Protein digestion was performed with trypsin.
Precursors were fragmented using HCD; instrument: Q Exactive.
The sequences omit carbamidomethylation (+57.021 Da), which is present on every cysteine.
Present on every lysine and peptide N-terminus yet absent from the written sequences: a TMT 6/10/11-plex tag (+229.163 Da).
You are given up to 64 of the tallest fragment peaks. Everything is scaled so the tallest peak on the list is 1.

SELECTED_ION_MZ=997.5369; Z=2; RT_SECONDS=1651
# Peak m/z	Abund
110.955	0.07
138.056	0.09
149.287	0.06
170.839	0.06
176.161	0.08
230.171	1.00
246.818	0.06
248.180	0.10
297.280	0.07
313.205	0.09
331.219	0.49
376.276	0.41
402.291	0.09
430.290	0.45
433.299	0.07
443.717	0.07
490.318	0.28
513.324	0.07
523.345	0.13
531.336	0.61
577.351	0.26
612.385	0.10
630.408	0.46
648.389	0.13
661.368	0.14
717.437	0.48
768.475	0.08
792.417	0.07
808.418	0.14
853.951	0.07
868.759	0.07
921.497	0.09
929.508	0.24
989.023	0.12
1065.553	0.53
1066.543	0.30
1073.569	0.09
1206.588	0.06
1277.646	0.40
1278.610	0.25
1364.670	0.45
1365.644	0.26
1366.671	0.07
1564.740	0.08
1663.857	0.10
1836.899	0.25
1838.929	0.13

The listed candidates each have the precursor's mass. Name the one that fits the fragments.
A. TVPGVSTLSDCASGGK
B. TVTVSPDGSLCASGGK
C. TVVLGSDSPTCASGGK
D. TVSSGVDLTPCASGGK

TVTVSPDGSLCASGGK, candidate B. b and y ions that find a matching peak: 9 for A, 18 for B, 9 for C and 10 for D.

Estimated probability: 0.99
Fragment assignments:
376.276 → y1
433.299 → y2
490.318 → y3
577.351 → y4
648.389 → y5
808.418 → y6
921.497 → y7
1065.553 → y9
1277.646 → y11
1364.670 → y12
1663.857 → y15
331.219 → b1
430.290 → b2
531.336 → b3
630.408 → b4
717.437 → b5
929.508 → b7
1073.569 → b9
513.324 → b3-H2O
612.385 → b4-H2O
402.291 → a2
989.023 → precursor-NH3(2+)
230.171 → tag ion